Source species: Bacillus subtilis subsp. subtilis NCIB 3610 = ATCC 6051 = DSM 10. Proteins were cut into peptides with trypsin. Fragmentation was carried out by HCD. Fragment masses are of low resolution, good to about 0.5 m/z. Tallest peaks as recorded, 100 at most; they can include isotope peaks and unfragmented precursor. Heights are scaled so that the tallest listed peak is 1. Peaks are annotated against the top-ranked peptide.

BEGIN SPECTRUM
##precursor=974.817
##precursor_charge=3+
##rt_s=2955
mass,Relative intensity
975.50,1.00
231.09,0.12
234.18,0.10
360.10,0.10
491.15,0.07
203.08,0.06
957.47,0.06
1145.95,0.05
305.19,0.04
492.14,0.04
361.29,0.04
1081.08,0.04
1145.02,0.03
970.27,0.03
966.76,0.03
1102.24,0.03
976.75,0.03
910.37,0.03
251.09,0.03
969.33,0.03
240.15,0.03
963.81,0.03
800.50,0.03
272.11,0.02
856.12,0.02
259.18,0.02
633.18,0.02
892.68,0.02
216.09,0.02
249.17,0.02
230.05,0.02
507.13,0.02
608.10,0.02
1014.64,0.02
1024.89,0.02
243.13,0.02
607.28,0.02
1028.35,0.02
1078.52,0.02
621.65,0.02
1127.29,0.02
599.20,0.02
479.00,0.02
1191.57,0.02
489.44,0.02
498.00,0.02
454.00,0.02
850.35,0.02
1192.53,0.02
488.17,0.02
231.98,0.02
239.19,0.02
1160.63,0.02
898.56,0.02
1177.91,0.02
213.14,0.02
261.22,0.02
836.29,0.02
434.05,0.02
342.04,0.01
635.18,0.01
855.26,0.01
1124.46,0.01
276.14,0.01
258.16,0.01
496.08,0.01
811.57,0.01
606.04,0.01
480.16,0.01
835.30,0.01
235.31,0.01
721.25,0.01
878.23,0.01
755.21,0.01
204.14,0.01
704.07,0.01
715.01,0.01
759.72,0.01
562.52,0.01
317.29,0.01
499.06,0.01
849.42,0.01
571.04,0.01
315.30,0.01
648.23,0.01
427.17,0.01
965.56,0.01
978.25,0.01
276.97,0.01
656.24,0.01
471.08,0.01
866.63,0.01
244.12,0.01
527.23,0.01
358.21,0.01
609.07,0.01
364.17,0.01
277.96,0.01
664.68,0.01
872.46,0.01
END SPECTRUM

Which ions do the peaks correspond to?
234.18 y2 +SK | 305.19 y3 +A | 491.15 y4 +W | 231.09 b2 +TE | 360.10 b3 +E | 507.13 b4 +F | 635.18 b5 +Q | 216.09 y2-H2O | 203.08 a2

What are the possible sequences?
TEEFQKNDLHLLESDRTLFDWASK (99%)

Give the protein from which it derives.
Putative NAD(P)H nitroreductase YfkO (yfkO, O34475), residues 122 to 145.

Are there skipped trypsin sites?
2 skipped, after K6 and R16.

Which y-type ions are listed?
y2, y3 and y4.

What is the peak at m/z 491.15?
That's y4 at m/z 491.15, in other words the last 4 residues (WASK), charge 1+.